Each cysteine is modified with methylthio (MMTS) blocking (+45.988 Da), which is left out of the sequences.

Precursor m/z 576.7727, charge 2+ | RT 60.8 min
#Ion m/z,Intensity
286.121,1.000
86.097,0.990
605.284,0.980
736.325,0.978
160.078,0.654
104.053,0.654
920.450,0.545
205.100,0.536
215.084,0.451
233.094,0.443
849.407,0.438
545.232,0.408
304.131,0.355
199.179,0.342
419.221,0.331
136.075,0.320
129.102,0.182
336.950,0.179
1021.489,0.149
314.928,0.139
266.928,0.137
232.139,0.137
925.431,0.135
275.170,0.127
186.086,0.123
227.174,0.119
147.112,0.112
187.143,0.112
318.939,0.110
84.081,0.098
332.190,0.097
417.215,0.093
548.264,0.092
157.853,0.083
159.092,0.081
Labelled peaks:
147.112	y1
275.170	y3
332.190	y4
419.221	y5
736.325	y8
849.407	y9
920.450	y10
1021.489	y11
233.094	b2
304.131	b3
417.215	b4
605.284	b6
129.102	y1-H2O
215.084	b2-H2O
286.121	b3-H2O
205.100	a2
186.086	int(GAG)
84.081	imm. K-NH3
86.097	imm. L/I
104.053	imm. M
ID: MTALMGESGAGK
Certainty: 0.99
Molecular formula: C46H81N13O17S2 | Theoretical neutral mass: 1151.5315 Da | Precursor error: -0.5 ppm | Bonds covered: 9 of 11 | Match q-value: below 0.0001

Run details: This one is from Saccharomyces cerevisiae. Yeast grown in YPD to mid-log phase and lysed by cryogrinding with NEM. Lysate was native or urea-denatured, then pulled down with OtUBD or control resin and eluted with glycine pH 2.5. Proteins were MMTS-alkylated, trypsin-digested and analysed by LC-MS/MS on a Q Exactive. Experimental condition: material: whole cell lysate, affinity pulldown eluate; medium: YPD; time: mid-exponential phase. enzyme=trypsin. Tandem mass spectra were obtained on Q Exactive.